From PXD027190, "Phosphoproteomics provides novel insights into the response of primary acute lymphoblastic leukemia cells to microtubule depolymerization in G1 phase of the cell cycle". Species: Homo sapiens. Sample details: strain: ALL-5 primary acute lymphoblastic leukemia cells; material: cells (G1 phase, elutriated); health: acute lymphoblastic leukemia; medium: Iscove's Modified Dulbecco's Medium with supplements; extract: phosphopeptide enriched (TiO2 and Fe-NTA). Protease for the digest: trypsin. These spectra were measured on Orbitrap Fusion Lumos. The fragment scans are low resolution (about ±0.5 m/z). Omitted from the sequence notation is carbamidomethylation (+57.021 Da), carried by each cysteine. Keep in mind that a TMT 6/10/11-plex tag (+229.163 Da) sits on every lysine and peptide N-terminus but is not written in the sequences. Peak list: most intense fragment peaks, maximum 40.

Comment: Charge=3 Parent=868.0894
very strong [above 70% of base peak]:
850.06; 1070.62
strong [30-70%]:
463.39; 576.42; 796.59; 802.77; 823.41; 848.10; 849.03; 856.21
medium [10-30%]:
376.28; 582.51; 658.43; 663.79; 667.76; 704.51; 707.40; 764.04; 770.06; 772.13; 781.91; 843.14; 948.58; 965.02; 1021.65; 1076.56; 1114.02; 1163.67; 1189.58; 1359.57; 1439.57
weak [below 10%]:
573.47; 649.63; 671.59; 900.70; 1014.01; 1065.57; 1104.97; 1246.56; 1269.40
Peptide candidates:
  ELS[Phospho]GESDELGISQDEQLSK, 45%
  ELSGES[Phospho]DELGISQDEQLSK, 40%
  ELSGESDELGIS[Phospho]QDEQLSK, 15%
Protein: SH3 domain-containing kinase-binding protein 1 (SH3KBP1, Q96B97)
Protein positions: 154-172
Species: Homo sapiens
Measured neutral mass: 2601.246 Da
Labelled peaks (best match): 376.28 y1, 463.39 y2, 576.42 y3, 582.51 y8++, 658.43 y10-H2O++, 663.79 b10++, 667.76 y10++, 671.59 b11-H3PO4++, 704.51 y4, 764.04 b12++, 948.58 y6, 965.02 b16-H3PO4++, 1014.01 b16++, 1021.65 b17-H3PO4++, 1070.62 b17++, 1076.56 y7, 1104.97 b18-H2O++, 1163.67 y8, 1439.57 b11